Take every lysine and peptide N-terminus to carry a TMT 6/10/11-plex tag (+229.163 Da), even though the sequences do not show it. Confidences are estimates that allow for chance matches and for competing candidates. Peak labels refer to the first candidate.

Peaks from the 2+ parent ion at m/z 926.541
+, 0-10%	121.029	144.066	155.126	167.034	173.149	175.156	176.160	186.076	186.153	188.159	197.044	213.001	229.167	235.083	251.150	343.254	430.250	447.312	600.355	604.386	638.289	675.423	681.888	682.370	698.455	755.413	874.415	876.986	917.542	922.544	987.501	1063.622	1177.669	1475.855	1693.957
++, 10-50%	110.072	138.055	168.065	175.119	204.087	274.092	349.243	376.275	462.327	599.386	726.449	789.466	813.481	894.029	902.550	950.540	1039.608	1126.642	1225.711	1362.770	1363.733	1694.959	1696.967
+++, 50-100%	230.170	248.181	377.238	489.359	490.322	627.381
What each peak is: 230.17 [tag ion]; 627.38 [b3]; 489.36 [y2]; 377.24 [b1]; 490.32 [b2]; 376.28 [y1]; 1126.64 [y8]; 726.45 [b4]; 789.47 [y5]; 1363.73 [b10]; 902.55 [y6]; 1225.71 [y9]; 110.07 [imm H]; 1039.61 [y7]; 1362.77 [y10]; 462.33 [a2]; 599.39 [a3]; 349.24 [a1]; 813.48 [b5]; 950.54 [b6]; 675.42 [y4]; 922.54 [a6]; 604.39 [y3]; 681.89 [y10 2+]; 1177.67 [b8]; 1063.62 [b7]; 698.46 [a4]; 251.15 [IH internal]; 1475.86 [y11]; 917.54 [parent-H2O 2+]; 682.37 [b10 2+]
Hits:
* FIHVSHLNADIK: very high
Calculated mass: 1851.0772 Da | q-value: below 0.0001

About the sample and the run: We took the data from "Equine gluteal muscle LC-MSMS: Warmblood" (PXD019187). Species sampled: Equus caballus. The sample: strain: Warmblood; material: gluteus medius muscle; mixed groups: myofibrillar myopathy and control horses in one TMT10 set; extract: RIPA buffer protein extract, tryptic peptides. Protein digestion was performed with trypsin. The data come from Q Exactive HF.